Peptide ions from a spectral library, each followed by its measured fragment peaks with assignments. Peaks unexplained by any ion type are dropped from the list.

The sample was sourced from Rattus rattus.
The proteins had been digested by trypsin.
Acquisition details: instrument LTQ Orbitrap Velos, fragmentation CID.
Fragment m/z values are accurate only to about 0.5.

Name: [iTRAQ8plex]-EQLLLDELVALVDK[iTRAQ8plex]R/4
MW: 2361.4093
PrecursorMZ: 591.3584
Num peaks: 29
304.31 18 y(2)^2
338.41 10 b(3)^2
361.88 17 y(3)^2
394.88 22 b(4)^2
411.43 35 y(4)^2
434.33 6 b(1)
451.36 18 b(5)^2
467.88 33 y(5)^2
503.42 57 y(6)^2
525.75 5 y(11)^3
552.98 59 y(7)^2
562.32 23 b(2)
563.39 9 b(2)+i
607.31 4 y(2)
609.55 22 y(8)^2
630.17 24 b(8)^2
673.84 10 y(9)^2
675.47 38 b(3)
676.46 9 b(3)+i
679.60 33 b(9)^2
715.19 33 b(10)^2
731.70 67 y(10)^2
771.66 24 b(11)^2
788.33 100 b(4) or y(11)^2
820.93 8 b(12)^2
821.69 9 y(4)
844.78 13 y(12)^2
901.53 15 b(5)
1145.71 6 b(7)
ID confidence: 0.99

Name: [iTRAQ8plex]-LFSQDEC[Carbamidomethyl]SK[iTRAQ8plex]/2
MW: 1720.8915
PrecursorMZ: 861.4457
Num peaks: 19
390.32 13 a(1)
418.32 100 b(1)
537.39 15 a(2)
565.43 34 b(2)
652.42 11 b(3)
698.34 16 y(3)
762.49 13 b(4)-H2O
780.60 18 b(4)
809.47 25 y(4)-H2O
827.52 45 y(4)
828.66 14 y(4)+i
895.54 70 b(5)
896.59 16 b(5)+i
942.47 24 y(5)
1024.48 26 b(6)
1157.56 47 y(7)
1158.55 19 y(7)+i
1304.62 85 y(8)
1305.61 32 y(8)+i
ID confidence: 0.90